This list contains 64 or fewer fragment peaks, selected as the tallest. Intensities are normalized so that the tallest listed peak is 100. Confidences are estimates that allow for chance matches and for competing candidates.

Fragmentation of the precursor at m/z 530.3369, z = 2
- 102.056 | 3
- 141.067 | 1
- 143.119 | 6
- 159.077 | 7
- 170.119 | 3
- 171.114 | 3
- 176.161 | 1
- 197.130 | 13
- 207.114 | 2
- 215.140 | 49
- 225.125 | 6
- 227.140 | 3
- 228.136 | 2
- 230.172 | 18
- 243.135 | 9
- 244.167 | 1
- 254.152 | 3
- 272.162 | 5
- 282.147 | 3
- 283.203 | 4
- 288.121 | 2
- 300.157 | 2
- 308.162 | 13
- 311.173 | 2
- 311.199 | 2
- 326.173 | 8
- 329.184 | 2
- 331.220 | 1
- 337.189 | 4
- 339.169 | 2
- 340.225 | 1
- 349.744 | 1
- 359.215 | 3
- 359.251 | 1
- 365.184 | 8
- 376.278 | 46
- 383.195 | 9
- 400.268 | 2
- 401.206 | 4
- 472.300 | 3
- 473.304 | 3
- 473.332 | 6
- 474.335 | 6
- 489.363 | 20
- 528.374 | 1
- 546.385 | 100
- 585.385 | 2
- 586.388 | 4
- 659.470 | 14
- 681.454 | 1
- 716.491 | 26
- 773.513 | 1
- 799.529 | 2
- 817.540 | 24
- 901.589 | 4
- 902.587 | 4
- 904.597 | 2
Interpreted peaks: y1 +K[TMT6plex] = 376.278 | y2 +L = 489.363 | y3 +G = 546.385 | y4 +L = 659.470 | y5 +G = 716.491 | y6 +T = 817.540 | b2 +EI = 243.135 | b4 +TG = 401.206 | y1-NH3 = 359.251 | y3-H2O = 528.374 | y6-H2O = 799.529 | y6-H2O 2+ = 400.268 | b2-H2O = 225.125 | b3-H2O = 326.173 | b4-H2O = 383.195 | a1 = 102.056 | a2 = 215.140 | int. TG-H2O = 141.067 | int. GL-CO = 143.119 | int. TG = 159.077 | int. GL = 171.114 | int. GLG = 228.136 | int. ITG-H2O = 254.152 | int. ITG = 272.162 | int. TGLG = 329.184 | intact tag = 230.172
Likeliest peptide: EITGLGLK[TMT6plex]
P(correct): 99%
Calculated mass: 1058.6539 Da
Precursor error: +5.1 ppm
Intensity explained: 78%
Cleavages seen: 6 of 7
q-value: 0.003
Organism: Desulfitobacterium hafniense
Stretches of unproven order: E1-I2

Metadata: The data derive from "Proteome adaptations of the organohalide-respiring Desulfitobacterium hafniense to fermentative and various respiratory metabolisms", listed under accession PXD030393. The sample material stems from Desulfitobacterium hafniense DCB-2. Sample conditions: strain: DCB-2; material: cells; extract: OFF-Gel peptide fraction; fraction: 06. Peptides were produced with trypsin as the protease. Precursors were fragmented using HCD; instrument: Orbitrap Fusion Lumos.